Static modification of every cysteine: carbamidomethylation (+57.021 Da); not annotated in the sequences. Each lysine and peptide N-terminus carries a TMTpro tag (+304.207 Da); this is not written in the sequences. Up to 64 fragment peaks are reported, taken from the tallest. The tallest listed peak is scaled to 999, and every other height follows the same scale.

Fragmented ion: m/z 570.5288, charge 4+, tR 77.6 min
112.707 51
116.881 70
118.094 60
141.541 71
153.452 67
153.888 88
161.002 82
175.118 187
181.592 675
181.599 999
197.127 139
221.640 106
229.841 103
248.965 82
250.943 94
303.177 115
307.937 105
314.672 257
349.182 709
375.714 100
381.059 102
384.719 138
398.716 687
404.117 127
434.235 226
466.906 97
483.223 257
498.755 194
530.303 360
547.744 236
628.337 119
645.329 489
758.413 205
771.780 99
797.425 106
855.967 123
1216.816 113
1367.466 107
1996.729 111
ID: HADS[Phospho]VAELGEQIDNLQR
Conf.: 99%
Formula: C86[13C]7H153N26[15N]2O36P | Calculated monoisotopic mass: 2278.0915 Da | Precursor mass error: -2.4 ppm | Matched intensity: 51% | Neutral mass: 2278.086 Da
Annotation: 175.118 [y1 +R] | 303.177 [y2 +Q] | 530.303 [y4 +NL] | 645.329 [y5 +D] | 758.413 [y6 +I] | 221.640 [b1 2+ +H] | 628.337 [b3 +AD] | 314.672 [b3 2+] | 483.223 [b6 2+ +S[Phospho]VA] | 547.744 [b7 2+ +E] | 349.182 [b4-H3PO4 2+] | 398.716 [b5-H3PO4 2+] | 434.235 [b6-H3PO4 2+] | 498.755 [b7-H3PO4 2+]

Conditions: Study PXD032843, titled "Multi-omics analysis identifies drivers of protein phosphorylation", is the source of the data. organism=Mus musculus. Recorded for this sample: strain: Collaborative Cross strains (mixed in multiplex); material: heart; treatment: fasted 6 hours; extract: Fe-NTA phosphopeptide enrichment; multiplexed samples: male and female mice of 58 Collaborative Cross strains plus pooled reference. Digestion protease: trypsin. Which fragmentation method? HCD.